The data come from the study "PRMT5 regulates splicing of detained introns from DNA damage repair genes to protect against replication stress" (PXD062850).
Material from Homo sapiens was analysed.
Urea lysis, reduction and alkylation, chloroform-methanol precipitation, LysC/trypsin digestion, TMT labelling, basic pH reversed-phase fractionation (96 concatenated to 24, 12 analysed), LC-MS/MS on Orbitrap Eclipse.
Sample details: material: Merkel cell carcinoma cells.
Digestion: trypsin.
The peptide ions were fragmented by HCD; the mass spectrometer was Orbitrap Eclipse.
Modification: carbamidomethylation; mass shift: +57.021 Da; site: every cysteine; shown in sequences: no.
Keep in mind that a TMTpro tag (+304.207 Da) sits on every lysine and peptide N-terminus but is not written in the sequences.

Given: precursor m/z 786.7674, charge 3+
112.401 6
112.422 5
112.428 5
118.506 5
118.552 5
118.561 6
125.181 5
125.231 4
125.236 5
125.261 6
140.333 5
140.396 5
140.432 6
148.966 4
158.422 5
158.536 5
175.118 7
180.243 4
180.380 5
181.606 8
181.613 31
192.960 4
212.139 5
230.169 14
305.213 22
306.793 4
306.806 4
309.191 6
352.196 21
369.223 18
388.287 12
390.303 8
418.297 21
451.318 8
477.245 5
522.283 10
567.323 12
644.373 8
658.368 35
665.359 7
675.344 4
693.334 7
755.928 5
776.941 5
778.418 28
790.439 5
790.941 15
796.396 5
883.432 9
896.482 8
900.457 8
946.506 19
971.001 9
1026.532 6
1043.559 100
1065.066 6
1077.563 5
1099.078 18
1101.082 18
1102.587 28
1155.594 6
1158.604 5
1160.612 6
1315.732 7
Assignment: ISCMSKPPAPNPTPPR
How sure: almost certain, 99%
Formula: C91[13C]14H174N24[15N]4O28S2; Error: -1.7 ppm; Cleavages seen: 10 of 15; Protein match: Dual specificity mitogen-activated protein kinase kinase 3 (MAP2K3, P46734); Location: 27-42; Protein's organism: Homo sapiens; Neutral mass: 2357.280 Da; Order not shown by the fragments: S2-C3, P8-A9, P10-N11, P12-T13
Explained peaks: 175.12 y1 | 305.21 cleaved tag | 352.20 y3-NH3 | 369.22 y3 | 390.30 a1 | 418.30 b1 | 477.25 internal PPAPN | 522.28 y10^2+ | 567.32 y5 | 658.37 b6^2+ | 665.36 b3 | 778.42 y7 | 790.94 b9^2+ | 796.40 b4 | 883.43 b5 | 896.48 b11^2+ | 946.51 y9 | 971.00 y15^2+ | 1026.53 y10-NH3 | 1043.56 y10 | 1315.73 b6